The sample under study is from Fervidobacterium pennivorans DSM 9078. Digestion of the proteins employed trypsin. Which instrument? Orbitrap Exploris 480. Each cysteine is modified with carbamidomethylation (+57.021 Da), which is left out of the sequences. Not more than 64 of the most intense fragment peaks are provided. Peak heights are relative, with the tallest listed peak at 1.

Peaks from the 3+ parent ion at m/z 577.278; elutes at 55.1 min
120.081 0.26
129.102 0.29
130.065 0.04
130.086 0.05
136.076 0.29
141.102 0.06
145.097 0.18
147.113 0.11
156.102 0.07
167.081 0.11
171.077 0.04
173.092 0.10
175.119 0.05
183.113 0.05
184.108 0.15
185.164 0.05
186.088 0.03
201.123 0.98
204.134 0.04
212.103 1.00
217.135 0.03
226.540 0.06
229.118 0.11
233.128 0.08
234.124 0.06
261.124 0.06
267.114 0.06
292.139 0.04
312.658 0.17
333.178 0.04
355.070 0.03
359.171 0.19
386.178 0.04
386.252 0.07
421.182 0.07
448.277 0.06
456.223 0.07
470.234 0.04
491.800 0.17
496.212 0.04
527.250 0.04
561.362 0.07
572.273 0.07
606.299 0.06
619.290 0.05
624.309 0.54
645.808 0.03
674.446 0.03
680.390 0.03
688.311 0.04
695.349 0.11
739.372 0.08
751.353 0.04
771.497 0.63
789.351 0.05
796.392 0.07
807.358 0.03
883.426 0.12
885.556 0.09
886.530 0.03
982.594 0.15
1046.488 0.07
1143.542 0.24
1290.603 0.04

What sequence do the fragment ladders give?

Neutral mass 1728.812 Da (precursor m/z 577.278, 3+).

Series: y; read from: C-terminus; start: water plus a proton (19.018):
y1 147.113: +128.095 = K
y2 204.134: +57.021 = G
y3 333.178: +129.044 = E
y4 470.234: +137.056 = H
y6 624.309: +154.075 = a gap that may be G + P (this step gives no order)
y7 695.349: +71.040 = A
y8 796.392: +101.043 = T
y9 883.426: +87.034 = S
y10 1046.488: +163.062 = Y
y11 1143.542: +97.054 = P
y12 1290.603: +147.061 = F
Between the last y ion and the whole peptide (MH+): 439.22 = an unread stretch

Sequence with mass gaps: <439.22>FPYSTA<154.075>HEGK.

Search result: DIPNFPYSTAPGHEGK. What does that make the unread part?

- DIPN: calculated 439.207, observed 439.22
- PG: calculated 154.074, observed 154.075
The whole peptide comes to 1728.811 Da, against 1728.812 measured.

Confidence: very high, 99%
Assigned peaks: {"120.081": "F immonium", "129.102": "y1-H2O", "130.086": "y1-NH3", "136.076": "Y immonium", "147.113": "y1", "184.108": "internal-PN-CO", "201.123": "a2", "204.134": "y2", "212.103": "internal-PN", "229.118": "b2", "233.128": "internal-PY-CO", "261.124": "internal-PY", "292.139": "internal-PGH", "312.658": "y6(2+)", "333.178": "y3", "359.171": "internal-PNF", "421.182": "internal-PGHE", "456.223": "internal-PNFP", "470.234": "y4", "572.273": "y11(2+)", "606.299": "y6-H2O", "619.290": "internal-PNFPY", "624.309": "y6", "645.808": "y12(2+)", "695.349": "y7", "751.353": "y14(2+)", "796.392": "y8", "883.426": "y9", "1046.488": "y10", "1143.542": "y11", "1290.603": "y12"}
Probably co-isolated: TAPNPIISTLK (2+), giving b2 173.092, y4 448.277, y5 561.362, y6 674.446, y7 771.497, y9 982.594